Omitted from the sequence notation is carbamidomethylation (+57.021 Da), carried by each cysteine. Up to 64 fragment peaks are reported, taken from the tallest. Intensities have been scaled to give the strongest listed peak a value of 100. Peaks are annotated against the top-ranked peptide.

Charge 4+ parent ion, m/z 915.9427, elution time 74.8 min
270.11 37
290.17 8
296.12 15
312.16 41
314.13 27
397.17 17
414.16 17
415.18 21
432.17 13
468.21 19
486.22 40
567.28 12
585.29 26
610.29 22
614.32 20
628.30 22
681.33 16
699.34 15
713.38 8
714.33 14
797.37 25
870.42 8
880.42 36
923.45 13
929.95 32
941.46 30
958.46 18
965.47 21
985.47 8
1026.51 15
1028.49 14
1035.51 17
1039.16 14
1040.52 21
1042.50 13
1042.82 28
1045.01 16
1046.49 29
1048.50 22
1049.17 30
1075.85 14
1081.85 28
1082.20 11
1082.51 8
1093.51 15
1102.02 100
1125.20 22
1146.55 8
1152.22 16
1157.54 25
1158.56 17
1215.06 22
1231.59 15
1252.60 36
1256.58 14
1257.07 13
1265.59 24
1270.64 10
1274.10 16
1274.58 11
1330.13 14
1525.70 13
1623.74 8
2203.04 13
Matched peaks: y3 (290.17); y25 2+ (1252.60); y34 3+ (1125.20); b5 (432.17); b7 (628.30); b8 (699.34); b12 (1157.54); b18 2+ (880.42); b19 2+ (929.95); b20 2+ (965.47); b23 (2203.04); b23 2+ (1102.02); b25 2+ (1215.06); b26 2+ (1265.59); b32 3+ (1048.50); y10-H2O (985.47); y22-NH3 2+ (1082.51); y23-H2O 2+ (1146.55); b3-H2O (270.11); b5-H2O (414.16); b7-H2O (610.29); b8-H2O (681.33); b22-H2O 2+ (1035.51); b23-NH3 2+ (1093.51); b26-H2O 2+ (1256.58); b26-NH3 2+ (1257.07); internal-PSE-H2O (296.12); internal-PSE (314.13); internal-PSET (415.18); internal-PSETA (486.22); internal-PSETAV (585.29)
Best candidate: ASESGPVASENKPPEAAHVASADPETKPSETAVETVA
Estimated confidence: 90%
Other candidates: none in contention
Precursor mass error: -0.6 ppm
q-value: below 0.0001
Measured neutral mass: 3659.742 Da

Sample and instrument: Sample from Glycine max. Sample details: material: leaf; setting: growth chamber, vermiculite; time: 28 days after planting. The proteins had been digested by trypsin. Mass spectrometer: Q Exactive HF.